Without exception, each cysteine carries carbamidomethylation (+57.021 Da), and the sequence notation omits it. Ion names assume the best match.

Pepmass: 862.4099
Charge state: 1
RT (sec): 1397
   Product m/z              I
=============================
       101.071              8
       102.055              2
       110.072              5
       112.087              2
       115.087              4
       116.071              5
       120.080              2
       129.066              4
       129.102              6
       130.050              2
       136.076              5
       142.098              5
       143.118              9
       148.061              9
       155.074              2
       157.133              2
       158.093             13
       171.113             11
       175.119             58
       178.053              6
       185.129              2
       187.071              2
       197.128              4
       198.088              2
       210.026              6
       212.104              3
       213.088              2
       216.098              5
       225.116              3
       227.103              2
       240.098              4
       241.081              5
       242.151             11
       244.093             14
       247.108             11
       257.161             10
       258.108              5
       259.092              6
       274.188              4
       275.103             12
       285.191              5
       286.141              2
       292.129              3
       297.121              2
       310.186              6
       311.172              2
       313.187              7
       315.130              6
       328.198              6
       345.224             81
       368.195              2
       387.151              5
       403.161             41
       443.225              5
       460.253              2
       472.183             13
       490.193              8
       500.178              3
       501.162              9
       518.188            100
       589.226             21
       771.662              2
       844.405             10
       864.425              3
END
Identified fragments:
mz,ion
101.07,imm. Q
112.09,imm. R-NH3
136.08,imm. Y
143.12,int AV-CO
171.11,int AV
175.12,y1+
187.07,int DA
216.10,int QD-CO
244.09,int QD
247.11,a2+
274.19,y2+
275.10,b2+
286.14,int DAV
292.13,int YQ
315.13,int QDA
345.22,y3+
403.16,b3+
443.23,y4-NH3+
460.25,y4+
490.19,a4+
500.18,b4-H2O+
501.16,b4-NH3+
518.19,b4+
589.23,b5+
Proposed peptide: [Gln->pyro-Glu]-QYQDAVR
Match probability: 90%
Other candidates: none found
Bonds covered: 5 of 6; Species: Mus musculus; Residues whose order the peaks leave open: Q1-Y2

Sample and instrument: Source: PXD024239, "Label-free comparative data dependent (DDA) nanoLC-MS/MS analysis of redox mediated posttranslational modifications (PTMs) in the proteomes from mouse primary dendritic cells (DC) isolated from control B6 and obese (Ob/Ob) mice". Organism: Mus musculus. Splenic dendritic cells (Flt3-L expanded) lysed; reduced (TCEP), alkylated (iodoacetamide), digested with Lys-C, trypsin and Glu-C; C18 desalted. Easy nLC 1000, 120 min gradient, Q Exactive HF positive DDA top15 HCD; technical duplicates. The protein sample was treated with trypsin for digestion. Run on Q Exactive HF.